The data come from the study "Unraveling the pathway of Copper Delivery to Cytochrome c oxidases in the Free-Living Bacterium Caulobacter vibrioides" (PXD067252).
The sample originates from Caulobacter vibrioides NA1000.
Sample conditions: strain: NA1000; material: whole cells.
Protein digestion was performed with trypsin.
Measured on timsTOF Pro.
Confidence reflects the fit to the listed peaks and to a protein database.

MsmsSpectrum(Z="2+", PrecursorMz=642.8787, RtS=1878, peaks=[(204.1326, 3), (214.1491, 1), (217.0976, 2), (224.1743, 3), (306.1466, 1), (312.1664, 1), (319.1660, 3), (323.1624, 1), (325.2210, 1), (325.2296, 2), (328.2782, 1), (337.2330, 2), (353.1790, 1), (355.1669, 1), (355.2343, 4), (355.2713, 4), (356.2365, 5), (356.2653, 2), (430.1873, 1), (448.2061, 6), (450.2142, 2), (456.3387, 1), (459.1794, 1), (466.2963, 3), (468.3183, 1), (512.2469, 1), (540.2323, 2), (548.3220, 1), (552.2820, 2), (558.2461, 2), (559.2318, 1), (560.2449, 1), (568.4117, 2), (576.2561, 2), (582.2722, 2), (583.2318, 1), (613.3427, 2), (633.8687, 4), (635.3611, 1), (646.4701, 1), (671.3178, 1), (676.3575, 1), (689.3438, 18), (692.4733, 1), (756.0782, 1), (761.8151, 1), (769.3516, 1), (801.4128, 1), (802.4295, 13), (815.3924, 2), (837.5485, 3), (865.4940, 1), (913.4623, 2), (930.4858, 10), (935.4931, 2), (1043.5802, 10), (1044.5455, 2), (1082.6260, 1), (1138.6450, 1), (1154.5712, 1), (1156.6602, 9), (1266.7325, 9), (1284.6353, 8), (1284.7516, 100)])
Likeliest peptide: KILQILQEDGK
Conf.: 99%
Modifications: none
Elemental formula: C57H101N15O18
Precursor mass error: -1.6 ppm
Matched intensity: 72%
Backbone bonds with an ion: 10 of 10
Species: Caulobacter vibrioides
Order not shown by the fragments: none
Ion assignments: [(204.1326, "y2"), (319.1660, "y3"), (448.2061, "y4"), (576.2561, "y5"), (689.3438, "y6"), (802.4295, "y7"), (930.4858, "y8"), (1043.5802, "y9"), (1156.6602, "y10"), (355.2713, "b3"), (837.5485, "b7"), (1138.6450, "b10"), (430.1873, "y4-H2O"), (558.2461, "y5-H2O"), (559.2318, "y5-NH3"), (913.4623, "y8-NH3"), (224.1743, "b2-H2O"), (466.2963, "b4-NH3"), (692.4733, "b6-NH3"), (633.8687, "precursor-H2O++"), (1284.7516, "precursor"), (355.2343, "internal-ILQ"), (468.3183, "internal-ILQI")]